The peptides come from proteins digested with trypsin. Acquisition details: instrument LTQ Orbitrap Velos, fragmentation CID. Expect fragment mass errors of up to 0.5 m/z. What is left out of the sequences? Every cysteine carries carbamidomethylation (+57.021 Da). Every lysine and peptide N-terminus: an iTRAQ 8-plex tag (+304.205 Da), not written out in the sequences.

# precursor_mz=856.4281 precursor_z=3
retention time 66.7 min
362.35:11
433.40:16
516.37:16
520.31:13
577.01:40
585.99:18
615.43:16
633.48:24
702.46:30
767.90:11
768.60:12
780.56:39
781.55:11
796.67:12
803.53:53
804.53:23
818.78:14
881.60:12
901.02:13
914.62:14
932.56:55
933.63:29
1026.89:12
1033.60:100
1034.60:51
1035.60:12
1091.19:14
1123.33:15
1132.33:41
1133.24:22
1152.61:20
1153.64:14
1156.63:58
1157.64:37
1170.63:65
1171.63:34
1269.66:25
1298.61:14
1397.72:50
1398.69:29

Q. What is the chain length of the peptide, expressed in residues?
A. Length: 20 residues.

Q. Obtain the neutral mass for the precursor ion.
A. M = (m/z − 1.00728) × 3 = 2566.262 Da.

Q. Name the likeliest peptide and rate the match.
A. GASLFTCDLQHTETGEEVLR, 99%

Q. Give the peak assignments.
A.
mz,ion
362.35,b1
433.40,b2
516.37,y4
520.31,b3
577.01,y10-H2O++
585.99,y10++
615.43,b4-H2O
633.48,b4
702.46,y6
767.90,b11++
780.56,b5
781.55,b5 13C
803.53,y7
804.53,y7 13C
818.78,b12++
881.60,b6
914.62,y8-H2O
932.56,y8
1026.89,b16++
1033.60,y9
1034.60,y9 13C
1091.19,b17++
1152.61,y10-H2O
1153.64,y10-H2O 13C
1156.63,b8
1157.64,b8 13C
1170.63,y10
1171.63,y10 13C
1269.66,b9
1298.61,y11
1397.72,b10
1398.69,b10 13C

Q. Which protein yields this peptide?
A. VPS39 subunit of HOPS complex (Vps39, A0A0G2KA50, Rattus norvegicus), residues 114 to 133.